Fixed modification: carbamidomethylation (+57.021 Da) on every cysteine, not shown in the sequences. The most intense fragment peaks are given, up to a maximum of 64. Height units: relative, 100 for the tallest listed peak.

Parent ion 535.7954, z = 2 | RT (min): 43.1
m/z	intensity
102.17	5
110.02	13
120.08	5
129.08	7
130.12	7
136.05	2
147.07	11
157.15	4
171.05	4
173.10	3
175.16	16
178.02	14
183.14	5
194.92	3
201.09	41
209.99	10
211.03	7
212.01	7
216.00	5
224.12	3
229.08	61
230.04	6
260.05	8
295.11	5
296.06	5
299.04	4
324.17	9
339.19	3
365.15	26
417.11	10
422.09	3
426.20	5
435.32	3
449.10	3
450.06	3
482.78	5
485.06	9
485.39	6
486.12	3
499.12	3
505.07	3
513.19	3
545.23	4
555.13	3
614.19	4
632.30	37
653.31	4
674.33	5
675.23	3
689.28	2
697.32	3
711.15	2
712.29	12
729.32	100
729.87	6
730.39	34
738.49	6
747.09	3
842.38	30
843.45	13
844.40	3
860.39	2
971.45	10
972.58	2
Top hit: VELPSQLER
Probability: 0.99
Close rivals: nothing close
Monoisotopic mass: 1069.5768 Da
Mass error: -0.5 ppm
Share of listed intensity explained: 58%
Backbone bonds with an ion: 7 of 8
Precursor neutral mass: 1069.576 Da
Residues whose order the peaks leave open: L7-E8
Fragment assignments: 157.15 -> y(1)-H2O, 175.16 -> y(1), 201.09 -> a(2), 229.08 -> b(2), 324.17 -> b(3)-H2O, 365.15 -> y(6)^2, 417.11 -> y(3), 545.23 -> y(4), 614.19 -> y(5)-H2O, 632.30 -> y(5), 712.29 -> y(6)-NH3, 729.32 -> y(6), 842.38 -> y(7), 843.45 -> y(7) isotope, 971.45 -> y(8), 972.58 -> y(8) isotope

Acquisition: The protein sample was treated with trypsin for digestion. MS/MS fragmentation: HCD. Fragments were measured at unit resolution, so match them within 0.5 m/z.